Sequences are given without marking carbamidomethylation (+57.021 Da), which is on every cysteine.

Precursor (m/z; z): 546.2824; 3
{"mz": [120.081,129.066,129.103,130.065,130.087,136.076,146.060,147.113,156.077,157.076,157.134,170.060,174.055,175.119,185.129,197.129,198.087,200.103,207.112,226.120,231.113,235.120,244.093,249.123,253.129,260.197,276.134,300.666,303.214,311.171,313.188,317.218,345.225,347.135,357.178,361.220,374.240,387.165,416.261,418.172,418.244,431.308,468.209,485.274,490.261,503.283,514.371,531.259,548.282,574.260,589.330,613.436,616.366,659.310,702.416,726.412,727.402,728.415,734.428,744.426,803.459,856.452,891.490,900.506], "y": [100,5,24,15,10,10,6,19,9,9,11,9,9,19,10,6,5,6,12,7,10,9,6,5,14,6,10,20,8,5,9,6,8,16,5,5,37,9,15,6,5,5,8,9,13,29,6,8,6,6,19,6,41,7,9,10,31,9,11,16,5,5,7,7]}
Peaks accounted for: {"F immonium": 120.08, "y1-H2O+": 129.10, "y1-NH3+": 130.09, "y1+": 147.11, "a2+": 157.13, "b2+": 185.13, "internal AQ": 200.10, "internal EGG": 244.09, "y2+": 260.20, "internal FQ": 276.13, "b3+": 313.19, "y3+": 317.22, "internal QW[+31.9898]": 347.14, "internal LEGG": 357.18, "y4+": 374.24, "internal AQW[+31.9898]": 418.17, "y5-H2O+": 485.27, "y5+": 503.28, "b4+": 531.26, "y6+": 616.37, "b5+": 659.31, "y7-H2O+": 726.41, "y7-NH3+": 727.40, "y7+": 744.43, "y8+": 891.49}
Rank 1: IAQW[+31.9898]QSFQLEGGLK
Confidence: 0.90
PTMs: dioxidation on W4; Calculated monoisotopic mass: 1635.8257 Da; Precursor mass error: -0.2 ppm; Matched intensity: 56%; Protein: Alpha-2-macroglobulin (A2M, P01023); Location: 175-188

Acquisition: Sample from Homo sapiens. Recorded for this sample: material: serum; clinical group: HLA-conferred type 1 diabetes risk. The digest was prepared with trypsin. How were the spectra acquired? On Q Exactive HF, using HCD.